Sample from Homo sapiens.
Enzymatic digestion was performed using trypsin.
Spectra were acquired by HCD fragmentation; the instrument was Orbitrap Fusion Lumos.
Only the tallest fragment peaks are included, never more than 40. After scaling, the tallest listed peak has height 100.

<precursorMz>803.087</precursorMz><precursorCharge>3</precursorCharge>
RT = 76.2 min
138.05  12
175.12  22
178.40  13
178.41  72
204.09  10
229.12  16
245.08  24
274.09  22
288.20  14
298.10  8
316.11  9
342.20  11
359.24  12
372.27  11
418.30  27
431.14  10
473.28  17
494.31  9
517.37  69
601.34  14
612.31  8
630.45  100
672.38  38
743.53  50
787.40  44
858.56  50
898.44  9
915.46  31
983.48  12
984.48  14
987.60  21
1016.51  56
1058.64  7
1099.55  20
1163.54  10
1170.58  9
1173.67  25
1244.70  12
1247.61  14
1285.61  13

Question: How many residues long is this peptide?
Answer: A total of 19 residues.

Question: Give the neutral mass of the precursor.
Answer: 2406.239 Da, where the mass equals 3 times (m/z − 1.00728).

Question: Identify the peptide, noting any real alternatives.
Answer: [+304.2071]-LVILDEADAM[+15.9949]TQDAQNALR
How sure: 99%

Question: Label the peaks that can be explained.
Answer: 175.12 (y_1) | 229.12 (LD internal) | 245.08 (DE internal) | 288.20 (y_2) | 298.10 (DEA-H2O internal) | 316.11 (DEA internal) | 342.20 (ILD internal) | 359.24 (y_3) | 418.30 (b_1) | 431.14 (DEAD internal) | 473.28 (y_4) | 517.37 (b_2) | 601.34 (y_5) | 630.45 (b_3) | 672.38 (y_6) | 743.53 (b_4) | 787.40 (y_7) | 858.56 (b_5) | 898.44 (y_8-NH3) | 915.46 (y_8) | 987.60 (b_6) | 1016.51 (y_9) | 1058.64 (b_7) | 1099.55 (y_10-CH4SO) | 1163.54 (y_10) | 1170.58 (y_11-CH4SO) | 1173.67 (b_8) | 1244.70 (b_9) | 1285.61 (y_12-CH4SO)

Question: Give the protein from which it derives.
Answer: Replication factor C subunit 5 (RFC5, P40937), residues 121 to 139.